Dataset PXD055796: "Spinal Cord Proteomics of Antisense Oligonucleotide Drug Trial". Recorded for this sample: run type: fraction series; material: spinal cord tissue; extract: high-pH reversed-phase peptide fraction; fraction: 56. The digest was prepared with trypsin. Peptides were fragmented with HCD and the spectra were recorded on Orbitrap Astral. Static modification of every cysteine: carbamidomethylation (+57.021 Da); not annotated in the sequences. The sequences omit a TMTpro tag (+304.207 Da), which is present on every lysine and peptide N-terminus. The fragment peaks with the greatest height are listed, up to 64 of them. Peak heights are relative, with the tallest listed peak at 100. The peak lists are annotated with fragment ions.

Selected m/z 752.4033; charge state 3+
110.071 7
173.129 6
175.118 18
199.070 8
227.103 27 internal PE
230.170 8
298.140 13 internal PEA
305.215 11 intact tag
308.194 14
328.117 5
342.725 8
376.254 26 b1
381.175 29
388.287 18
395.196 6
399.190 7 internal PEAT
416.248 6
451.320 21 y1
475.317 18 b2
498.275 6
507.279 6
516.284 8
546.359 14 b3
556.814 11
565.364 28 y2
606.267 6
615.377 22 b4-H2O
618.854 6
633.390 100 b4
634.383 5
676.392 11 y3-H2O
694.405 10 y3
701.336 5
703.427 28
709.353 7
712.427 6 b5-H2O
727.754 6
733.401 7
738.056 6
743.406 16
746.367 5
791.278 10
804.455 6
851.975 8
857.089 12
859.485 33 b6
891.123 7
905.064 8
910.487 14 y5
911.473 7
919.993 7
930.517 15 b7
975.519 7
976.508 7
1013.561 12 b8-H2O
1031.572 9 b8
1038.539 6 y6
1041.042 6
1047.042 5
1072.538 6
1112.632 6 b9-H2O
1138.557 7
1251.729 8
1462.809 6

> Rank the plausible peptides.
AVASPEATVSQTDENK
Confidence: 99%

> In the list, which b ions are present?
b1, b2, b3, b4, b6, b7 and b8.

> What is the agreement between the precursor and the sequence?
The m/z calculates to 752.4052, so the error is -2.5 ppm.

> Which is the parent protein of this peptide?
WASH complex subunit 2A (WASHC2A, Q641Q2), residues 495 to 510; it is shared, with other genes numbering 1.